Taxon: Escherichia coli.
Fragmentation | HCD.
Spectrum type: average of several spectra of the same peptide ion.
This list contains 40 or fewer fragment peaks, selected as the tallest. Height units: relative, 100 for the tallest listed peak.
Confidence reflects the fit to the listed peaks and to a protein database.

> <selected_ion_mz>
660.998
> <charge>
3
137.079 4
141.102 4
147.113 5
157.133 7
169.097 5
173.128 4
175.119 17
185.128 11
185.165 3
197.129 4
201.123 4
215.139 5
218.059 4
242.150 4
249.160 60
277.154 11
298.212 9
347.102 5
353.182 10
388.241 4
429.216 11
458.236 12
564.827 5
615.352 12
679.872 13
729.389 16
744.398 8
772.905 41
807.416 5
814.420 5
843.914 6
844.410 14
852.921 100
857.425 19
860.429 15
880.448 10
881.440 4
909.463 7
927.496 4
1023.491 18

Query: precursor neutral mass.
The m/z less the proton mass (1.00728), all multiplied by 3, is 1979.972 Da.

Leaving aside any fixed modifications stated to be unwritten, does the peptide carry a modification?
Yes, this peptide carries carbamidomethylation on C3.

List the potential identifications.
YIC[+57.0215]GEETALINSLEGRR
Est. probability: 99%

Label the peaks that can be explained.
internal AL-CO = 157.13, internal SL-CO = 173.13, y(1)+ = 175.12, internal AL = 185.13, internal SL = 201.12, internal C[+57.0215]G = 218.06, a(2)+ = 249.16, b(2)+ = 277.15, internal ALI = 298.21, internal C[+57.0215]GE = 347.10, y(3)+ = 388.24, y(10)++ = 564.83, y(11)++ = 615.35, y(12)++ = 679.87, y(13)++ = 744.40, y(14)++ = 772.91, y(7)-NH3+ = 814.42, y(15)-H2O++ = 843.91, y(15)-NH3++ = 844.41, y(15)++ = 852.92, y(16)++ = 909.46, y(8)-NH3+ = 927.50